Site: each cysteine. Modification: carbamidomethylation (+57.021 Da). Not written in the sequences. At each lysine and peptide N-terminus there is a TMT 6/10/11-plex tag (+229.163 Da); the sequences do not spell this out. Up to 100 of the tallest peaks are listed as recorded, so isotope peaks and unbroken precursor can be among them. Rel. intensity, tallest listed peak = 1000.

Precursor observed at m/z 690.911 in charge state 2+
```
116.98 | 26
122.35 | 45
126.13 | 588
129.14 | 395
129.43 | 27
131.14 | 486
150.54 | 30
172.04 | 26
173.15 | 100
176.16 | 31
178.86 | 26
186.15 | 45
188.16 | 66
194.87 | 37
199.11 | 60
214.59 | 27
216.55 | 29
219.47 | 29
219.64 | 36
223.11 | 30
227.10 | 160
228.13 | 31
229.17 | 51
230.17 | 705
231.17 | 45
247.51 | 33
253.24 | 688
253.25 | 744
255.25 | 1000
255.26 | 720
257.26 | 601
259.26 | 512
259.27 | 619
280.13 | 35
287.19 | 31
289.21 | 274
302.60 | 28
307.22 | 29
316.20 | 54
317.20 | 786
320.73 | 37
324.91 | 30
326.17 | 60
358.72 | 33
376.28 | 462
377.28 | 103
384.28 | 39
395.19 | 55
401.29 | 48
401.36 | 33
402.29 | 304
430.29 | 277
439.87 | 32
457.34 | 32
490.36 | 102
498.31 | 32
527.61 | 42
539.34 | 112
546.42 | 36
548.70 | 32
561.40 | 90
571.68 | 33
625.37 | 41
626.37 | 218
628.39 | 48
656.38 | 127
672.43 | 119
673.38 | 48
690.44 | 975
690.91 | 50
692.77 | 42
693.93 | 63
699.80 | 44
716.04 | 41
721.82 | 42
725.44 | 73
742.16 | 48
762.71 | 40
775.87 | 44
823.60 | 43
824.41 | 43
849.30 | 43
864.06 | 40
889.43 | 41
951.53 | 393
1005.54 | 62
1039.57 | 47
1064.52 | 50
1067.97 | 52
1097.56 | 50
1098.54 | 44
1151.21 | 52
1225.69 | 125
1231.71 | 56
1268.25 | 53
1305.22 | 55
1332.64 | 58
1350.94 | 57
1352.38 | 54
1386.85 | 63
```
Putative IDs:
* SIPEVSYK, good
Explained intensity: 37%; Precursor neutral mass: 1379.807 Da; Residues the ladder does not order: P3-E4
What each peak is:
m/z 126.13: reporter
m/z 129.14: reporter
m/z 131.14: reporter
m/z 230.17: whole tag
m/z 231.17: whole tag iso1
m/z 289.21: a1
m/z 317.20: b1
m/z 326.17: PEV internal
m/z 376.28: y1
m/z 377.28: y1 iso1
m/z 402.29: a2
m/z 430.29: b2
m/z 539.34: y2
m/z 626.37: y3
m/z 628.39: a4
m/z 656.38: b4
m/z 690.91: p^2+
m/z 725.44: y4
m/z 951.53: y6
m/z 1005.54: b7

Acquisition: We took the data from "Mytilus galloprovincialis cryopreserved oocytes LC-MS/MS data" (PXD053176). The sample was taken from Mytilus galloprovincialis. Sample conditions: material: oocytes; multiplexed conditions: seawater control, DMSO 1.5 M, ethylene glycol 1.5 M, each cryoprotectant with flash freezing or monitored slow freezing; fraction: 5. enzyme=trypsin. The data come from LTQ Orbitrap Elite.